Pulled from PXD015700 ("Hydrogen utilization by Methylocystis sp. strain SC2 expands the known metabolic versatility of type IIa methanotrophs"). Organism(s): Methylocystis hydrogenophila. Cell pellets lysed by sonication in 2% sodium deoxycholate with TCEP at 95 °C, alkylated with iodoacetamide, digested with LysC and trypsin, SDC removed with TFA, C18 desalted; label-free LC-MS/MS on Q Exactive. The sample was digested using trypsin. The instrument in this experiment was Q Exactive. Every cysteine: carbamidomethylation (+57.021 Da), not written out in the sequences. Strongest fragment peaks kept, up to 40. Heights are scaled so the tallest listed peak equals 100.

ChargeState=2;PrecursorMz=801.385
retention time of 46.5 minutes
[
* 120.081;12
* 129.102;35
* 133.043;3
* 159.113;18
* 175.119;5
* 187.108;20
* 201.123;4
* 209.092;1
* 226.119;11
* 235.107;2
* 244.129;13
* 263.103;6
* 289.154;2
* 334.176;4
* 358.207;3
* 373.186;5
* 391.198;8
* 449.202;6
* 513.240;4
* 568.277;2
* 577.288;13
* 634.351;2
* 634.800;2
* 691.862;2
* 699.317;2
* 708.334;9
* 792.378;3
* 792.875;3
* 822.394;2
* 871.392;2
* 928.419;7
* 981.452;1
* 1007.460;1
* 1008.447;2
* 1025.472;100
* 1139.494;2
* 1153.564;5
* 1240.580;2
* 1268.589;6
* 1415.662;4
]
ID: SVFDKPGATMTYER
Conf.: confident, 99%
Mods: none; Molecular formula: C70H108N18O23S; Explained intensity: 77%; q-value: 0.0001; From protein: Methanobactin biosynthesis cassette protein MbnB (mbnB, A0ABX6EJ55); Neutral mass: 1600.755 Da; Stretches of unproven order: S1-V2, A8-T9, T11-E13
Marked peaks: [(175.119, "y(1)"), (568.277, "y(4)"), (699.317, "y(5)"), (871.392, "y(7)"), (928.419, "y(8)"), (1025.472, "y(9)"), (513.240, "y(9)++"), (1153.564, "y(10)"), (1268.589, "y(11)"), (634.800, "y(11)++"), (1415.662, "y(12)"), (708.334, "y(12)++"), (187.108, "b(2)"), (334.176, "b(3)"), (449.202, "b(4)"), (1007.460, "y(9)-H2O"), (1008.447, "y(9)-NH3"), (159.113, "a(2)"), (792.378, "prec-H2O++"), (792.875, "prec-NH3++"), (226.119, "int PGA"), (235.107, "int FD-CO"), (244.129, "int DK"), (263.103, "int FD"), (391.198, "int FDK"), (120.081, "immonium F")]